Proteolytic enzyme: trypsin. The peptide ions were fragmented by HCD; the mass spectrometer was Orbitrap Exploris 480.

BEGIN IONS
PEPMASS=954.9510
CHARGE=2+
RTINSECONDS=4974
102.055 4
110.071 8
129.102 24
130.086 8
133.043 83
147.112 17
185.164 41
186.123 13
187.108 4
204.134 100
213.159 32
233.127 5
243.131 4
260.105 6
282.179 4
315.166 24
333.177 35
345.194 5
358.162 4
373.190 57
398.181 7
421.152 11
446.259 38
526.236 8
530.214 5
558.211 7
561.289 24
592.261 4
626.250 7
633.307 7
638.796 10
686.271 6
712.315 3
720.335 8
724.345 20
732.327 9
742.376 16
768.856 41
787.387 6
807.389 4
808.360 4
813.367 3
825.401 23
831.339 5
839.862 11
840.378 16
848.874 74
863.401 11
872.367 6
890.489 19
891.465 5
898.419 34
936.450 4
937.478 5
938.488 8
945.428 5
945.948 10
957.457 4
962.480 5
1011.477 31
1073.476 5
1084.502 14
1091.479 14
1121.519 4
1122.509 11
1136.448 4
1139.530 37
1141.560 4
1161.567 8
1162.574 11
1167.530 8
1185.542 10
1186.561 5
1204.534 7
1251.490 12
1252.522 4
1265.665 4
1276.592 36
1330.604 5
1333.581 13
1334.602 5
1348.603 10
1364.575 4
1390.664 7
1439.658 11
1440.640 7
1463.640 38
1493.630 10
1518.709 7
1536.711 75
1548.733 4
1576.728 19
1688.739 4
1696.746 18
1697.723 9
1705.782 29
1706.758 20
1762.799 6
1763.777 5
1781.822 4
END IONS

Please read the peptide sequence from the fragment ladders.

For precursor m/z 954.9510 and charge 2+: neutral mass 1907.887 Da.

y ions in order from the C-terminus, measured from water plus a proton (19.018):
y1 147.112: +128.094 = K
y2 204.134: +57.022 = G
y3 333.177: +129.043 = E
y4 446.259: +113.082 = L/I
y5 561.289: +115.030 = D
y6 724.345: +163.056 = Y
y7 825.401: +101.056 = T
y8 1011.477: +186.076 = W
y9 1139.530: +128.053 = Q
y10 1276.592: +137.062 = H
y11 1439.658: +163.066 = Y
y12 1536.711: +97.053 = P
y13 1696.746: +160.035 = C(+57.02)
From the end of the y ladder to the whole peptide (MH+): 212.15 = a gap (could be L/I + V, in either order)

b series, read from the N-terminus, beginning at a proton (1.007):
b2 213.159: +212.152 = a gap (could be L/I + V, in either order)
b3 373.190: +160.031 = C(+57.02)
b5 633.307: +260.117 = a gap (could be L/I + M(+15.99), or P + Y, in either order)
b7 898.419: +265.112 = a gap (could be H + Q, in either order)
b8 1084.502: +186.083 = W
b9 1185.542: +101.040 = T
b10 1348.603: +163.061 = Y
b11 1463.640: +115.037 = D
b12 1576.728: +113.088 = L/I
b13 1705.782: +129.054 = E
b14 1762.799: +57.017 = G
MH+ - H2O - last b ion: 128.09 = K

Combined: [212.152]C(+57.02)PYHQWTYDLEGK. These steps give only the mass of each gap. L stands for leucine or isoleucine, which have the same mass.

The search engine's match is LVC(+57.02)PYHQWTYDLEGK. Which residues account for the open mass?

- LV: calculated 212.152, observed 212.152
The peptide's calculated mass is 1907.888 Da.

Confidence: 99%
Peak labels:
- y1 +K, 147.112
- y2 +G, 204.134
- y3 +E, 333.177
- y4 +L, 446.259
- y5 +D, 561.289
- y6 +Y, 724.345
- y7 +T, 825.401
- y8 +W, 1011.477
- y9 +Q, 1139.530
- y10 +H, 1276.592
- y10(2+), 638.796
- y11 +Y, 1439.658
- y11(2+), 720.335
- y12 +P, 1536.711
- y12(2+), 768.856
- y13 +C(+57.02), 1696.746
- y13(2+), 848.874
- b2 +LV, 213.159
- b3 +C(+57.02), 373.190
- b5 +PY, 633.307
- b7 +HQ, 898.419
- b8 +W, 1084.502
- b9 +T, 1185.542
- b10 +Y, 1348.603
- b11 +D, 1463.640
- b11(2+), 732.327
- b12 +L, 1576.728
- b13 +E, 1705.782
- b14 +G, 1762.799
- y1-H2O, 129.102
- y1-NH3, 130.086
- y2-H2O, 186.123
- y2-NH3, 187.108
- y3-H2O, 315.166
- y7-H2O, 807.389
- y7-NH3, 808.360
- y9-H2O, 1121.519
- y9-NH3, 1122.509
- y12-H2O, 1518.709
- y13-H2O(2+), 839.862
- b9-H2O, 1167.530
- b10-H2O, 1330.604
- b13-NH3, 1688.739
- a2, 185.164
- a3, 345.194
- a12, 1548.733
- precursor-H2O(2+), 945.948
- internal LE, 243.131
- internal VC(+57.02), 260.105
- internal DLE, 358.162
- internal PYH, 398.181
- internal C(+57.02)PY, 421.152
- internal C(+57.02)PYH, 558.211
- internal PYHQW, 712.315
- internal PYHQWT, 813.367
- imm. E, 102.055
- imm. H, 110.071
- imm. C(cam), 133.043